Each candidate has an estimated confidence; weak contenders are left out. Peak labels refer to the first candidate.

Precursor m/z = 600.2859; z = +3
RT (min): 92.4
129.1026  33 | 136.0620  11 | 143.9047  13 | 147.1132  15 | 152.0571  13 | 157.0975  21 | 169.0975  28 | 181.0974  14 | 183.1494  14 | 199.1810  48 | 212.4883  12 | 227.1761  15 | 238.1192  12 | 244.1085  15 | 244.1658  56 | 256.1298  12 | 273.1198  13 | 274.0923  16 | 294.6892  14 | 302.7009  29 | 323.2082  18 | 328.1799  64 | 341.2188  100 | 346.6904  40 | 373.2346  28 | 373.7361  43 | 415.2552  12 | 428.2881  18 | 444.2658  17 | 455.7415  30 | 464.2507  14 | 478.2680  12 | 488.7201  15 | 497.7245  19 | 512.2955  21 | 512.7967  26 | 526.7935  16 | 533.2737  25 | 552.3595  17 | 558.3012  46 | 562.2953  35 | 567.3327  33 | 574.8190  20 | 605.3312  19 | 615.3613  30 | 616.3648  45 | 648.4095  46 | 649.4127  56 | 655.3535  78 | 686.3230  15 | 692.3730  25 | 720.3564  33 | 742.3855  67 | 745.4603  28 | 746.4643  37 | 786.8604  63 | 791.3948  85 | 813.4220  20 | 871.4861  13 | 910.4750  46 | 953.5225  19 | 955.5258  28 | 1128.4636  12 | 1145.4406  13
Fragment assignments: 558.3012 (y5); 655.3535 (y6 +P); 328.1799 (y6^2+); 742.3855 (y7 +S); 813.4220 (y8 +A); 910.4750 (y9 +P); 455.7415 (y9^2+); 605.3312 (b6-H3PO4); 720.3564 (b7-H3PO4); 791.3948 (b8-H3PO4); 238.1192 (internal PAS-H2O); 256.1298 (internal PAS)
Suggested sequence: DS[+79.9663]PPLLDAPASPPQASR (90%)
Elemental formula: C74H120N21O29P
Precursor mass error: +3.3 ppm
Intensity explained: 28%
Backbone bonds with an ion: 5 of 16
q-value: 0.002
Protein: Membrane-associated phosphatidylinositol transfer protein 3 (PITPNM3, Q9BZ71)
Organism: Homo sapiens

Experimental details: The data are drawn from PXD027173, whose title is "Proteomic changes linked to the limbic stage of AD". In terms of species, the sample is from Homo sapiens. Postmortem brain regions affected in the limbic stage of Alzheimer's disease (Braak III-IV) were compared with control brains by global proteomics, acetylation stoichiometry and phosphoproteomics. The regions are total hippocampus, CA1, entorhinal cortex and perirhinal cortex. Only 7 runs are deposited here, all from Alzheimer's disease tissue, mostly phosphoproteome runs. Experimental condition: material: brain tissue, hippocampal formation; clinical group: Alzheimer's disease (Braak stage III-IV); extract: Fe(III)-IMAC phosphopeptide enrichment. enzyme=trypsin. Setup: Q Exactive HF, HCD.